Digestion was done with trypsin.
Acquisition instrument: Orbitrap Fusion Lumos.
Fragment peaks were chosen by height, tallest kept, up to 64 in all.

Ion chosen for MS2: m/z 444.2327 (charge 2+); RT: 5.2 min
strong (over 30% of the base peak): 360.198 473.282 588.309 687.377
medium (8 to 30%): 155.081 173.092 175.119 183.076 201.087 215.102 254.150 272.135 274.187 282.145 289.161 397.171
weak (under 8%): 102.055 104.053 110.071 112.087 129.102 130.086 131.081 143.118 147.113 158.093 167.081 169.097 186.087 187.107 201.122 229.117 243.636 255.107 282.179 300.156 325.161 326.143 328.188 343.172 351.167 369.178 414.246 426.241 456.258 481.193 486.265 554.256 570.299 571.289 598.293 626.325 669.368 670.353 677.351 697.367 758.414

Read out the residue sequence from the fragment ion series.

Charge 2+ and m/z 444.2327 put the neutral mass of the precursor at 886.451 Da.

From a start of water plus a proton (19.018), the y ions read from the C-terminal end:
y1 175.119: +156.101 = R
y2 289.161: +114.042 = N
y3 360.198: +71.037 = A
y4 473.282: +113.084 = L/I
y5 588.309: +115.027 = D
y6 687.377: +99.068 = V
y7 758.414: +71.037 = A
MH+ exceeds the last y ion by 129.04, corresponding to E

Start at 1.007 (a proton) and follow the b series from the N-terminus:
b2 201.087: +200.080 = a mass that would fit A + E
b3 300.156: +99.069 = V

Calculated mass 886.451 Da; matched peptide EAVDLANR. Telling L from I takes more than these masses.

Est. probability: 99%
Fragment matches: 102.055 [a1], 112.087 [immonium R-NH3], 158.093 [y1-NH3], 173.092 [a2], 175.119 [y1], 183.076 [b2-H2O], 186.087 [int. AN], 187.107 [int. VD-CO], 201.087 [b2], 201.122 [int. DL-CO], 215.102 [int. VD], 229.117 [int. DL], 272.135 [y2-NH3], 282.145 [b3-H2O], 289.161 [y2], 300.156 [b3], 328.188 [int. VDL], 343.172 [y3-NH3], 360.198 [y3], 397.171 [b4-H2O], 456.258 [y4-NH3], 473.282 [y4], 570.299 [y5-H2O], 588.309 [y5], 669.368 [y6-H2O], 670.353 [y6-NH3], 687.377 [y6], 758.414 [y7]